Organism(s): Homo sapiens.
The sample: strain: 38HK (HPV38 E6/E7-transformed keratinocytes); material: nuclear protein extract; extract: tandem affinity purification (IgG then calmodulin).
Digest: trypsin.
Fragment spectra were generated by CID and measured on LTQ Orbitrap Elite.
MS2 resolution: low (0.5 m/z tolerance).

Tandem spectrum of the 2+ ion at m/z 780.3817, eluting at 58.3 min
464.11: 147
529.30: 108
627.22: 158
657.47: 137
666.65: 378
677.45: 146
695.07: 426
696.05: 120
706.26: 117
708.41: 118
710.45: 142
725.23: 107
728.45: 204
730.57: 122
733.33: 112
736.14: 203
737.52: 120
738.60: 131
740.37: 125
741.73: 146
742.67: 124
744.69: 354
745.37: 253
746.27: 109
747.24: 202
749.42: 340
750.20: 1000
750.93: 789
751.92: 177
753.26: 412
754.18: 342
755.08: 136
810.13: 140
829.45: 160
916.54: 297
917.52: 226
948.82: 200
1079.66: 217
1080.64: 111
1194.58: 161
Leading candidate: (+43.01)-QGHDYSTAQQLLR (prob. 75%)
Observed mass: 1558.749 Da
Ion assignments:
- y4, 529.30
- y5 +Q, 657.47
- y6 +A, 728.45
- y7 +T, 829.45
- y8 +S, 916.54
- y9 +Y, 1079.66
- y10 +D, 1194.58
- y11++ +H, 666.65
- y12++ +G, 695.07
- y6-H2O, 710.45
- b4-NH3, 464.11
- b5-NH3, 627.22
- y9 M+1, 1080.64